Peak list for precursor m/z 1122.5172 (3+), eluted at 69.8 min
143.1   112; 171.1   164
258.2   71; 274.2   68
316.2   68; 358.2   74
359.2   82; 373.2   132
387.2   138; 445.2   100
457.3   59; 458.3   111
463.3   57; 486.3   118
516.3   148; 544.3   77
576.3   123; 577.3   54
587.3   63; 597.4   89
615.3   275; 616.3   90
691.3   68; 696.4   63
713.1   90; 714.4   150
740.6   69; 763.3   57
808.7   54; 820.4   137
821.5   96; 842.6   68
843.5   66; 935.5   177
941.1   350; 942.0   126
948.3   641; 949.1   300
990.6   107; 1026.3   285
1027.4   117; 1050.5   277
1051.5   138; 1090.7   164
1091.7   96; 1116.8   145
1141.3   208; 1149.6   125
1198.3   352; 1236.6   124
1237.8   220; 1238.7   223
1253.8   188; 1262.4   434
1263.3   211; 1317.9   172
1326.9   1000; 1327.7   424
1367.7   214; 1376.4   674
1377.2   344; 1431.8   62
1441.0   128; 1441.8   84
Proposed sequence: VASDLEVEQNTEAVREVEMSVDDEDINSSR
Match confidence: 99%
Theoretical neutral mass: 3364.5213 Da
Error: +2.5 ppm
Cleavages seen: 22 of 29
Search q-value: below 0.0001
Precursor neutral mass: 3364.530 Da
Order not shown by the fragments: V1-A2, R15-E18, N27-R30
Fragment ions: {"143.1": "a2", "171.1": "b2", "258.2": "b3", "373.2": "b4", "445.2": "y4-H2O", "458.3": "a5", "463.3": "y4", "486.3": "b5", "576.3": "y5", "577.3": "y5 iso1", "587.3": "a6", "597.4": "b6-H2O", "615.3": "b6", "616.3": "b6 iso1", "691.3": "y6", "696.4": "b7-H2O", "714.4": "b7", "820.4": "y7", "935.5": "y8", "941.1": "y16^2", "990.6": "y17^2", "1026.3": "y18^2", "1050.5": "y9", "1051.5": "y9 iso1", "1090.7": "y19^2", "1116.8": "parent-H2O^3", "1141.3": "y20^2", "1149.6": "y10", "1198.3": "y21^2", "1236.6": "y11", "1262.4": "y22^2", "1326.9": "y23^2", "1367.7": "y12", "1376.4": "y24^2", "1431.8": "y25-H2O^2", "1441.0": "y25^2"}

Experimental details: The sample is from Mus musculus. Sample conditions: strain: TX1072 female embryonic stem cell line or derived clone; material: embryonic stem cell nuclear extract; extract: anti-FLAG immunoprecipitation, on-bead digest. Proteins were proteolysed with trypsin. Instrument used: Orbitrap Fusion. Fragmentation used: HCD. Fragments were measured at unit resolution, so match them within 0.5 m/z.